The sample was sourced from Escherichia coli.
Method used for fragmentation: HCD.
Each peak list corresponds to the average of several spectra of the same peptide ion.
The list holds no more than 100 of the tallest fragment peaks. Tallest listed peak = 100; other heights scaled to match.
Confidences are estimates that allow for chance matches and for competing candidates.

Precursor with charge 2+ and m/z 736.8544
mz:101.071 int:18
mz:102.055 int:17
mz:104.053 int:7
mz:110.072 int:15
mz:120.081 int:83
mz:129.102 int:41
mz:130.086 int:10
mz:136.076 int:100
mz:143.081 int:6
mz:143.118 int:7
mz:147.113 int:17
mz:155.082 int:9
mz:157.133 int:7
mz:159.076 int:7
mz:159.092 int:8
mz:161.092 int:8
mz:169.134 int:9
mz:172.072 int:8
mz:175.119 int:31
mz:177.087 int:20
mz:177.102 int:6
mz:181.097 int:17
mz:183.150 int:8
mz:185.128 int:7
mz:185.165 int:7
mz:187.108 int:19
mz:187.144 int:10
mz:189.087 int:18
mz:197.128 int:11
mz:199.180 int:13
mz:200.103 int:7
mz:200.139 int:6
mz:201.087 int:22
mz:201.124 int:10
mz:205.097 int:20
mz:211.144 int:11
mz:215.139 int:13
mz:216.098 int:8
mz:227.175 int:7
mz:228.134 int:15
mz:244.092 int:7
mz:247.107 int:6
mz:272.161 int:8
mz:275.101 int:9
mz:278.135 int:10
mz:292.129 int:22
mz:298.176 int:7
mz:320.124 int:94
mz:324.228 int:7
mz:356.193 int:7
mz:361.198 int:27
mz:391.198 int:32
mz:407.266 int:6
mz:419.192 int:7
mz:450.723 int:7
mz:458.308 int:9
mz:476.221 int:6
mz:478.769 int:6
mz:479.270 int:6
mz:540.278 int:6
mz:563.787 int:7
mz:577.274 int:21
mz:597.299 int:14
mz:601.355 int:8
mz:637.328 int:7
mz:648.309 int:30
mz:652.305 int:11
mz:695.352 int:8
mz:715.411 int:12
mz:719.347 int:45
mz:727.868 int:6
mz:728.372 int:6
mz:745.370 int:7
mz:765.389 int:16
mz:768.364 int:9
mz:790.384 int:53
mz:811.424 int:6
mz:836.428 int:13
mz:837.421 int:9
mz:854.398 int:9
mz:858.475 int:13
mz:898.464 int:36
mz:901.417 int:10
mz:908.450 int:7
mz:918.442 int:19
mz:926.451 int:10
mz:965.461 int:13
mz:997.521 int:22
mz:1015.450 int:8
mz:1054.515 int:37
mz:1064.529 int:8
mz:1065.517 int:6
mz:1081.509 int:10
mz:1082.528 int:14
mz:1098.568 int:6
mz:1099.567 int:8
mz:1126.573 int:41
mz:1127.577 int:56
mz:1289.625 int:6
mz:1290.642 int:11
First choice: FGDVGADTLGHIAEA
Match confidence: very high
Formula: C64H97N17O23 | Calculated monoisotopic mass: 1471.6943 Da | Intensity explained: 27% | Backbone bonds with an ion: 7 of 14 | Protein: Phosphopentomutase (deoB, P0A6K6) | Protein's organism: Escherichia coli
Marked peaks:
| m/z | ion |
|---|---|
| 540.28 | y5 |
| 597.30 | y6 |
| 811.42 | y8 |
| 926.45 | y9 |
| 1054.52 | y11 |
| 205.10 | b2 |
| 320.12 | b3 |
| 419.19 | b4 |
| 201.09 | y2-18 |
| 908.45 | y9-18 |
| 177.10 | a2 |
| 292.13 | a3 |
| 391.20 | a4 |
| 228.13 | int(VGA) |
| 244.09 | int(GAD) |
| 272.16 | int(TLG) |
| 102.06 | imm. E |
| 110.07 | imm. H |
| 120.08 | imm. F |